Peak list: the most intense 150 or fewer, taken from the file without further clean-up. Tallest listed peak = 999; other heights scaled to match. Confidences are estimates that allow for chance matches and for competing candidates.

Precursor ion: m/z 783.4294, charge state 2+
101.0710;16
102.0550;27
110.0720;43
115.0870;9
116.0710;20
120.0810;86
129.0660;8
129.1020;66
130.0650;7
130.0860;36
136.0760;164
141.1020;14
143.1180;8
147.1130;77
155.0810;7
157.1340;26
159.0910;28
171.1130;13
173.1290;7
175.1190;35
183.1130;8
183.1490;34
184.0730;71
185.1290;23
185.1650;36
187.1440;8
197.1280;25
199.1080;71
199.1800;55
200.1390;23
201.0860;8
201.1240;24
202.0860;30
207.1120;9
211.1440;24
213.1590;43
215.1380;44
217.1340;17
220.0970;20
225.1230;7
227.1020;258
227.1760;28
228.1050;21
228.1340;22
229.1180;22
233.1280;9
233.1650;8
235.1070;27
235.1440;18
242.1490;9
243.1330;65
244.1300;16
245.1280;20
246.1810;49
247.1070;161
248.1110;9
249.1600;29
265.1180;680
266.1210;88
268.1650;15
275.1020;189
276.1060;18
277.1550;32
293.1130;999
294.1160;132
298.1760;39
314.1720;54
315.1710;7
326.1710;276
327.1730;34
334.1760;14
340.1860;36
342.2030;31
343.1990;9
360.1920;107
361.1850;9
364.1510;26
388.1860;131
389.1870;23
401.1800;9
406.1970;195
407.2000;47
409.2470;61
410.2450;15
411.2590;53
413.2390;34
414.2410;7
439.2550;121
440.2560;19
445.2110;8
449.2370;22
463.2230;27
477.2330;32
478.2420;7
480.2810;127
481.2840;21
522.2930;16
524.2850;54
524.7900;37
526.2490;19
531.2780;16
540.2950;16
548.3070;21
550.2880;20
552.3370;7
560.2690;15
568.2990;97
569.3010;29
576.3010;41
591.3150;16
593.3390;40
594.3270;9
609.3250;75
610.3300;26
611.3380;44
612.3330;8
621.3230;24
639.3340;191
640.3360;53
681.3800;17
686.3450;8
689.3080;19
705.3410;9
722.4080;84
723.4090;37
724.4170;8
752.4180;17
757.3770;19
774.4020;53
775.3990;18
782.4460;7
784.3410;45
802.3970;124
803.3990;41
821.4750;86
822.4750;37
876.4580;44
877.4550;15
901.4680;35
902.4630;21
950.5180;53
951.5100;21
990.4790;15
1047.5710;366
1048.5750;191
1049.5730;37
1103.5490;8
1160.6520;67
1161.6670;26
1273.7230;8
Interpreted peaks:
147.11,y1
246.18,y2
409.25,y3
480.28,y4
609.33,y5
722.41,y6
821.48,y7
950.52,y8
1047.57,y9
524.29,y9^2+
1160.65,y10
293.11,b2
406.20,b3
129.10,y1-H2O
130.09,y1-NH3
591.32,y5-H2O
275.10,b2-H2O
388.19,b3-H2O
102.06,a1
265.12,a2
183.15,internal-LP-CO
185.17,internal-VL-CO
199.11,internal-PE-CO
199.18,internal-IL-CO
201.09,internal-EA
201.12,internal-EV-CO
207.11,internal-AY-CO
211.14,internal-LP
213.16,internal-VL
215.14,internal-LE-CO
225.12,internal-LE-H2O
227.10,internal-PE
227.18,internal-IL
229.12,internal-EV
235.11,internal-AY
243.13,internal-LE
249.16,internal-YI-CO
277.16,internal-YI
314.17,internal-LEA
326.17,internal-PEV
334.18,internal-AYV
340.19,internal-LPE
342.20,internal-EVL
364.15,internal-EAY
413.24,internal-VLEA
439.26,internal-LPEV
477.23,internal-LEAY
568.30,internal-PEVLE
639.33,internal-PEVLEA
136.08,immonium Y
228.11,internal-PE isotope
266.12,a2 isotope
276.11,b2-H2O isotope
294.12,b2 isotope
327.17,internal-PEV isotope
389.19,b3-H2O isotope
407.20,b3 isotope
414.24,internal-VLEA isotope
440.26,internal-LPEV isotope
481.28,y4 isotope
524.79,y9^2+ isotope
569.30,internal-PEVLE isotope
610.33,y5 isotope
640.34,internal-PEVLEA isotope
723.41,y6 isotope
724.42,y6 2nd isotope
822.48,y7 isotope
1048.58,y9 isotope
1049.57,y9 2nd isotope
Rank 1: EYILPEVLEAYVK [0.99]
Modifications: none
Precursor error: +3.4 ppm
Intensity explained: 75%
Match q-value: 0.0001
Protein's organism: Neurospora crassa
Neutral mass: 1564.844 Da

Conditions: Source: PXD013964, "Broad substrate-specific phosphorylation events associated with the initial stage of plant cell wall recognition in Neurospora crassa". Organism: Neurospora crassa. Experimental condition: strain: FGSC 2489; genotype: wild type; medium: Vogel's salts, pre-grown on 2% sucrose; treatment: glucomannodextrins; dose: 2 mM; time: 2 minute. Digest: trypsin. The mass spectrometer was Q Exactive.